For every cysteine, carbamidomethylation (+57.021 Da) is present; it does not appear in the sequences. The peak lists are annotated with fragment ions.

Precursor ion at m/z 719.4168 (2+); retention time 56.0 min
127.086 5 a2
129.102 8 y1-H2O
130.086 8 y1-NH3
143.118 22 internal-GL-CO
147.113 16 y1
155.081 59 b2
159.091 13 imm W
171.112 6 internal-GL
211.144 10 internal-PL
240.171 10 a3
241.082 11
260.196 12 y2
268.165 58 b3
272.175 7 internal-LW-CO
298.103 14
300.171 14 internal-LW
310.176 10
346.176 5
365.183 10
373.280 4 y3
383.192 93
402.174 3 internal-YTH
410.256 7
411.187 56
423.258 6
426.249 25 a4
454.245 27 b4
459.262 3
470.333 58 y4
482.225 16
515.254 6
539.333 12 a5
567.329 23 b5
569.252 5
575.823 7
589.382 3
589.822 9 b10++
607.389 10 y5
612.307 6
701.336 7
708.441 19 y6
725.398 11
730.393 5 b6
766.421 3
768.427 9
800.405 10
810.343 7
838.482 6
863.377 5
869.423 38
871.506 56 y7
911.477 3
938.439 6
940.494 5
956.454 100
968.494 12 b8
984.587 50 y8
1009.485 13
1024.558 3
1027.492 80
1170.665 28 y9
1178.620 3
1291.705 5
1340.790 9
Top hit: PGLWLYTHPLIK
Reliability: 99%
Modifications: none; Calculated mass: 1436.8180 Da; Precursor error: +0.7 ppm; Matched intensity: 50%; Cleavages seen: 10 of 11; Protein: Cytosolic arginine sensor for mTORC1 subunit 1 (CASTOR1, Q8WTX7); Location: 18-29; Organism: Homo sapiens; Stretches of unproven order: P1-G2

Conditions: Species sampled: Homo sapiens. Digestion of the proteins employed trypsin. Fragmentation type: HCD.